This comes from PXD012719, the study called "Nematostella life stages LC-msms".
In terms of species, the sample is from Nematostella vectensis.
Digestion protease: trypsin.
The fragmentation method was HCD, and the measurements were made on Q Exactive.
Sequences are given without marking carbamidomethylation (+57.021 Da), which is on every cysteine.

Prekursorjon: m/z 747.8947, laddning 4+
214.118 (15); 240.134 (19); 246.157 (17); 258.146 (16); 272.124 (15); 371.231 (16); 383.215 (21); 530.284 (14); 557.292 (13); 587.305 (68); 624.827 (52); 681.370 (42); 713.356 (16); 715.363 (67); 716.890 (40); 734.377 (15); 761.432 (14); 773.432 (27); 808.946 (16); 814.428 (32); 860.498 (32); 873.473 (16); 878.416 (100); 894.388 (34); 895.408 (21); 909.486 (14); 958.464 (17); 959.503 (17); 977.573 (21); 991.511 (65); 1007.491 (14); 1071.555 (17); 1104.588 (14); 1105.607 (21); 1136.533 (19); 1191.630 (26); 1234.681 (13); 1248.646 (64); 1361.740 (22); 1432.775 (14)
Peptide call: LKEGTGIDWATAEALALGSLLYQGFHAR
Conf.: 99%
Could also be: none
PTMs: none | Chemical formula: C136H210N36O40 | Precursor error: -0.3 ppm | Matched intensity: 76% | From protein: Transketolase-like pyrimidine-binding domain-containing protein (NEMVEDRAFT_v1g183837, A7RZQ9) | Species: Nematostella vectensis | Order taken from the database: L1-E3, G4-D8, W9-A10, T11-A12, A27-R28
Ion assignments:
246.16	y2
383.22	y3
530.28	y4
587.31	y5
715.36	y6
878.42	y7
991.51	y8
1104.59	y9
1191.63	y10
1248.65	y11
624.83	y11++
1361.74	y12
681.37	y12++
1432.78	y13
716.89	y13++
773.43	y14++
808.95	y15++
873.47	y16++
959.50	y18++
371.23	b3
814.43	b8
1071.56	b10
713.36	b14-H2O++
240.13	internal-KE-H2O
258.15	internal-KE
272.12	internal-AEA